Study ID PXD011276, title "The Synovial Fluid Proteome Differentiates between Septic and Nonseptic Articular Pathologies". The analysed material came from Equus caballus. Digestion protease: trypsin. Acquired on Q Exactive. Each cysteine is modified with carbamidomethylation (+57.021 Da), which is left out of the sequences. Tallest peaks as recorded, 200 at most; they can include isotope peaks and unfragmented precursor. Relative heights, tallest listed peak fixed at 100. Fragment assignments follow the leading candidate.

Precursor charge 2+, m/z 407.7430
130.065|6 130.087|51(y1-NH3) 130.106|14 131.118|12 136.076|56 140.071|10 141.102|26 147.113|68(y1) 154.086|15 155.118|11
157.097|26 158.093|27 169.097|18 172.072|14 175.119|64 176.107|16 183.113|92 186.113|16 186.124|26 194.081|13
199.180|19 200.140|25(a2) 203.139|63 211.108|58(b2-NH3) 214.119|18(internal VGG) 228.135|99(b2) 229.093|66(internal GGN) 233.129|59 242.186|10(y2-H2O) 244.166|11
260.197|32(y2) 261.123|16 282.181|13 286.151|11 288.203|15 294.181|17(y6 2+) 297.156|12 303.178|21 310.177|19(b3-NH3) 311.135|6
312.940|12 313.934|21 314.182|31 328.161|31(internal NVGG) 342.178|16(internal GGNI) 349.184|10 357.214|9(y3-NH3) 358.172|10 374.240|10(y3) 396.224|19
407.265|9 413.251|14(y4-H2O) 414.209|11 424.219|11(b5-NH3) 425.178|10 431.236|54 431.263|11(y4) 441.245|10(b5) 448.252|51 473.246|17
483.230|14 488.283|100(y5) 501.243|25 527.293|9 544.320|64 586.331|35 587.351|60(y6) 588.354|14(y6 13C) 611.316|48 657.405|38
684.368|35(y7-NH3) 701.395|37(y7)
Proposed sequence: LNVGGNIK, 99%
Modified residues: none | Formula: C35H63N11O11 | Precursor error: +0.7 ppm | Backbone bonds with an ion: 7 of 7 | Organism: Equus caballus